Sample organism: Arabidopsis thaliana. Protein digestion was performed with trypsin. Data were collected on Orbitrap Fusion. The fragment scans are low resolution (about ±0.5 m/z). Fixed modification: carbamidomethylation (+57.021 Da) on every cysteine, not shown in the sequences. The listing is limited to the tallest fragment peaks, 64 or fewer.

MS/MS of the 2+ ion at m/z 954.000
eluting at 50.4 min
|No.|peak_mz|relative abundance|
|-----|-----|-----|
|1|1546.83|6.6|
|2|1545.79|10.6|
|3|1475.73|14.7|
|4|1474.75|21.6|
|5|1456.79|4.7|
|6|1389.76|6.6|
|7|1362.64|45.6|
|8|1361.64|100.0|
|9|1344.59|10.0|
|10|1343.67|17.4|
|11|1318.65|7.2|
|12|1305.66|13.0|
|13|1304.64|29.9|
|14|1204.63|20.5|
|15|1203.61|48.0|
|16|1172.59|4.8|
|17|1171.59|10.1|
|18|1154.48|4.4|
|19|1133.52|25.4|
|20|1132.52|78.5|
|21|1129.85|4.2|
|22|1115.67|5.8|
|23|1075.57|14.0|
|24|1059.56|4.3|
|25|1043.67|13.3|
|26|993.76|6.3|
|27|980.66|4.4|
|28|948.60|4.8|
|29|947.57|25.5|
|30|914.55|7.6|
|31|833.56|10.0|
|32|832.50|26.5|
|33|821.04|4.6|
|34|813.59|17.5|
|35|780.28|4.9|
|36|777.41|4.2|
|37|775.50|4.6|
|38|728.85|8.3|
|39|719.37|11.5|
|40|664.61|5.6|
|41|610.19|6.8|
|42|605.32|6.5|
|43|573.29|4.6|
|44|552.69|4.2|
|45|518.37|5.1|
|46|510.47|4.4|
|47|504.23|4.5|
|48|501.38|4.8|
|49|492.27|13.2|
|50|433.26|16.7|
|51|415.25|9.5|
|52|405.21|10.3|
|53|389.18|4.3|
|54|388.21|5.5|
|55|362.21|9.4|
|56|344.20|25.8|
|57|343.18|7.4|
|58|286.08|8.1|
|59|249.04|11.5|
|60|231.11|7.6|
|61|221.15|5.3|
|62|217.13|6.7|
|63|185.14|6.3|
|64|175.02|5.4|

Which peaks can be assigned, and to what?
175.02 y1 +R; 405.21 y3 +TE; 492.27 y4 +S; 605.32 y5 +L; 719.37 y6 +N; 947.57 y8 +DL; 1132.52 y10 +GQ; 1203.61 y11 +A; 1304.64 y12 +T; 1361.64 y13 +G; 1474.75 y14 +L; 1545.79 y15 +A; 249.04 b2 +FT; 362.21 b3 +I; 433.26 b4 +A; 775.50 b8; 286.08 y2-H2O; 388.21 y3-NH3; 1115.67 y10-NH3; 1343.67 y13-H2O; 1456.79 y14-H2O; 728.85 y14-H2O 2+; 821.04 y16-H2O 2+; 231.11 b2-H2O; 344.20 b3-H2O; 415.25 b4-H2O; 1171.59 b12-NH3; 221.15 a2; 518.37 a5; 832.50 y7 or b9; 1075.57 y9 or b11; 948.60 y8 isotope; 1133.52 y10 isotope; 1172.59 b12-NH3 isotope; 1204.63 y11 isotope; 1305.66 y12 isotope; 1344.59 y13-H2O isotope; 1362.64 y13 isotope; 1475.73 y14 isotope; 1546.83 y15 isotope

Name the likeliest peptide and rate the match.
FTIALGTAGQDLNLSTER
Probability correct: 0.99